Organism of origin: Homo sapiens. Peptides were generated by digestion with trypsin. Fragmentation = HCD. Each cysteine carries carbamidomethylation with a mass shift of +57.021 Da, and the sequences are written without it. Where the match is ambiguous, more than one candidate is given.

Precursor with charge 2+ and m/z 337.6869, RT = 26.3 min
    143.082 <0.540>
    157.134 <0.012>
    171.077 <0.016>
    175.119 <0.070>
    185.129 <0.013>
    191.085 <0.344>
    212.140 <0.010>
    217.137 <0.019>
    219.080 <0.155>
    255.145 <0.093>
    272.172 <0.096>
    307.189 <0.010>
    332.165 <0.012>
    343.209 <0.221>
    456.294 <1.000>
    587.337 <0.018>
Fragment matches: 175.119: y1, 272.172: y2, 343.209: y3, 456.294: y4, 587.337: y5, 219.080: b2, 332.165: b3, 255.145: y2-NH3, 191.085: a2, 157.134: int(LA-CO), 185.129: int(LA)
Top candidate: SMLAPR
How sure: firm, 99%
Theoretical neutral mass: 673.3581 Da
Backbone bonds with an ion: 5 of 5
Protein's organism: Homo sapiens
Neutral mass: 673.359 Da